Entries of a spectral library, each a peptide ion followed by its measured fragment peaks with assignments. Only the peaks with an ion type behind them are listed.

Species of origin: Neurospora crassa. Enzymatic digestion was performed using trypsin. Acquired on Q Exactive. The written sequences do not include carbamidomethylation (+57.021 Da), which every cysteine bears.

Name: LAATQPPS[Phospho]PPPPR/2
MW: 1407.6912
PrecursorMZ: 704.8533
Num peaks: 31
101.07 9 imm. Q
112.09 9 imm. R-NH3
115.09 7 int(AA-CO)
143.08 8 int(AA)
145.10 7 int(AT-CO)
155.08 12 int(AT-H2O)
157.13 21 a2
173.09 17 int(AT)
175.12 23 y1
185.13 56 b2
212.10 14 int(TQ-H2O)
226.12 17 int(QP)
230.11 19 int(TQ)
256.17 21 b3
283.14 13 int(ATQ-H2O)
301.15 9 int(ATQ)
316.68 16 y6-H3PO4++
339.20 19 b4-H2O
357.21 10 b4
362.11 19 int(PPS[Phospho])
369.23 13 y3
413.73 10 y8-H3PO4++
449.25 7 y4-NH3
462.72 39 y8++
466.28 15 y4
467.27 7 b5-H2O
563.33 100 y5
632.35 33 y6-H3PO4
729.41 33 y7-H3PO4
826.46 59 y8-H3PO4
924.44 23 y8
Confidence: 0.99

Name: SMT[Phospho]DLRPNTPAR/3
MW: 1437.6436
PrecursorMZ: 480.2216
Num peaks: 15
104.05 20 imm. M
112.09 9 imm. R-NH3
158.09 10 y1-NH3
175.12 51 y1
191.09 30 a2
219.08 6 b2
326.18 4 y3-NH3
328.18 4 y6++
343.21 10 y3
462.77 100 y8++
520.29 20 y9++
561.80 33 y10-H3PO4++
627.32 10 y11-H3PO4++
638.32 3 y6-NH3
655.35 30 y6
Confidence: 0.99

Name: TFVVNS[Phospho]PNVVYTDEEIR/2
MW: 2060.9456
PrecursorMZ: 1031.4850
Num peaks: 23
120.08 18 imm. F
136.08 10 imm. Y
158.09 7 y1-NH3
171.15 8 int(VV-CO)
175.12 32 y1
199.14 7 int(VV)
212.10 9 int(PN)
214.12 5 int(VN)
221.13 55 a2
249.12 100 b2
288.20 20 y2
311.17 7 int(PNV)
330.18 5 b3-H2O
348.19 48 b3
546.29 25 y4
661.32 7 y5
762.36 18 y6
925.43 39 y7
1024.50 32 y8
1123.57 11 y9
1334.66 24 y11
1403.69 8 y12-H3PO4
1517.72 9 y13-H3PO4
Confidence: 0.99

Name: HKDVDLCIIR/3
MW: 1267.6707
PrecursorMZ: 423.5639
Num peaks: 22
110.07 100 imm. H
112.09 10 imm. R-NH3
133.04 25 imm. C(cam)
158.09 14 y1-NH3
175.12 85 y1
246.13 30 int(LC-CO)
248.15 9 b2-H2O
266.16 17 b2
271.18 23 y2-NH3
274.12 17 int(LC)
288.20 45 y2
363.18 7 b3-H2O
381.19 14 b3
401.29 60 y3
452.27 8 a4
458.22 6 int(KDVD)
480.26 13 b4
544.29 7 y4-NH3
561.32 72 y4
595.28 23 b5
674.40 15 y5
708.37 3 b6
Confidence: 0.99